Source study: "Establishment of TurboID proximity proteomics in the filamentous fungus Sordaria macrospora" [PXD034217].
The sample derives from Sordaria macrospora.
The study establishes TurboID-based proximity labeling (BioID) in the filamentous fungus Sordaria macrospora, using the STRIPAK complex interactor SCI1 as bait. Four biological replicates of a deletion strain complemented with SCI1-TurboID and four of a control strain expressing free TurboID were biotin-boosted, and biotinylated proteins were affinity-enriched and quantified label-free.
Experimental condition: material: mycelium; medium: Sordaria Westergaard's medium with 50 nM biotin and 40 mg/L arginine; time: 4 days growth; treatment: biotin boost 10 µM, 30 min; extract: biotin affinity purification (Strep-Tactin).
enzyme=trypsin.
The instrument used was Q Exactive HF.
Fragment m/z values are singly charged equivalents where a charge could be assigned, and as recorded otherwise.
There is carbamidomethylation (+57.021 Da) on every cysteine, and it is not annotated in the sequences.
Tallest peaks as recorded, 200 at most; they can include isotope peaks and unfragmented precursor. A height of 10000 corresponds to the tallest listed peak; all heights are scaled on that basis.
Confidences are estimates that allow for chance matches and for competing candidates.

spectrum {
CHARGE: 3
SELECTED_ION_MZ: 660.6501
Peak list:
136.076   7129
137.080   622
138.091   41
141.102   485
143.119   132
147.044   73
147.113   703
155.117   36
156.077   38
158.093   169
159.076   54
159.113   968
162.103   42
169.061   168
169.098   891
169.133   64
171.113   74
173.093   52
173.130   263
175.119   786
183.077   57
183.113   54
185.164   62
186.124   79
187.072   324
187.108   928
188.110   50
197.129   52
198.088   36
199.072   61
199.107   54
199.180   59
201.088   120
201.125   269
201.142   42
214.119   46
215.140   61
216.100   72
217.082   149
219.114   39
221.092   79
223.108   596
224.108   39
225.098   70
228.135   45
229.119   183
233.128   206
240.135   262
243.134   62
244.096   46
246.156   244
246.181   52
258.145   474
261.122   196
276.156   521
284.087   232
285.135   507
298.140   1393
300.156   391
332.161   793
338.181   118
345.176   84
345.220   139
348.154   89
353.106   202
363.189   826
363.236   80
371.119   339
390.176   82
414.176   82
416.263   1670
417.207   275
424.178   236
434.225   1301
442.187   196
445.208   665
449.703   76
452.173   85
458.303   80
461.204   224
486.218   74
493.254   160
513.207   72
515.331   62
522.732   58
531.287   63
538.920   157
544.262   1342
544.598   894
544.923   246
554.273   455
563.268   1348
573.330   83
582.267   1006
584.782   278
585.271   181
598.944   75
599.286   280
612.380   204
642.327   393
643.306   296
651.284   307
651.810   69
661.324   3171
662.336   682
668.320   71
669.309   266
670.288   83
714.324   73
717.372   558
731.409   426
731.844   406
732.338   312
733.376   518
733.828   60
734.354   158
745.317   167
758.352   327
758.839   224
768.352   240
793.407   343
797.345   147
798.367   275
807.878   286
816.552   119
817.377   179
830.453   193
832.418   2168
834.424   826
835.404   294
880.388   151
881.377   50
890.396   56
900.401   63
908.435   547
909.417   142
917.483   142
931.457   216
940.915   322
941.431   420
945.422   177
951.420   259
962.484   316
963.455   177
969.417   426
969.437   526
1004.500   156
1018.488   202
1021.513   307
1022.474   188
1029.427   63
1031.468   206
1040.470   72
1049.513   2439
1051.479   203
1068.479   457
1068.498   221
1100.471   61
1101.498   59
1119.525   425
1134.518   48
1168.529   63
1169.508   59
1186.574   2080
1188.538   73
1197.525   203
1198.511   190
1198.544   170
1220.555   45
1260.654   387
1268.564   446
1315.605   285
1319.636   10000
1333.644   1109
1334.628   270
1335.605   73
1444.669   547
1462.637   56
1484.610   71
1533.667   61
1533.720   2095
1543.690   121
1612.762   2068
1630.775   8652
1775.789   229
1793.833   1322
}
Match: VSYPAEFHSQTAVEASEK
How sure: 99%
Modifications: none
Backbone bonds with an ion: 16 of 17
Protein match: 2-methylcitrate dehydratase (SMACR_01359, A0A8S8ZW27)
Location: 358-375
Species: Sordaria macrospora
Observed mass: 1978.928 Da
Order not fixed by the main ion series: V1-S2
Assignments:
ion	m/z
y1	147.113
y2	276.156
y3	363.189
y4	434.225
y5	563.268
y6	662.336
y7	733.376
y8	834.424
y9	962.484
y10	1049.513
y11	1186.574
y12	1333.644
y13 2+	731.844
y14	1533.720
y15	1630.775
y15 3+	544.262
y16	1793.833
b2	187.108
y2-H2O	258.145
y3-H2O	345.176
y3-H2O 2+	173.093
y11-H2O 2+	584.782
y11-NH3 2+	585.271
y13-H2O	1444.669
y14-H2O 2+	758.352
y15-H2O	1612.762
b2-H2O	169.098
b3-H2O	332.161
a2	159.113
internal AV-CO	143.119
internal AS	159.076
internal AV	171.113
internal AE-H2O	183.077
internal SQ-H2O	198.088
internal SE-H2O	199.072
internal AE	201.088
internal VE-CO	201.125
internal SQ	216.100
internal SE	217.082
internal HS	225.098
internal VE	229.119
internal YP-CO	233.128
internal YP	261.122
internal FH	285.135
internal PAE	298.140
internal AVE	300.156
internal SYP	348.154
internal EFH	414.176
internal PAEF	445.208
internal YPAE	461.204
internal PAEFH	582.267
imm Y	136.076
imm Y isotope	137.080
b2 isotope	188.110
y15 3+ isotope	544.598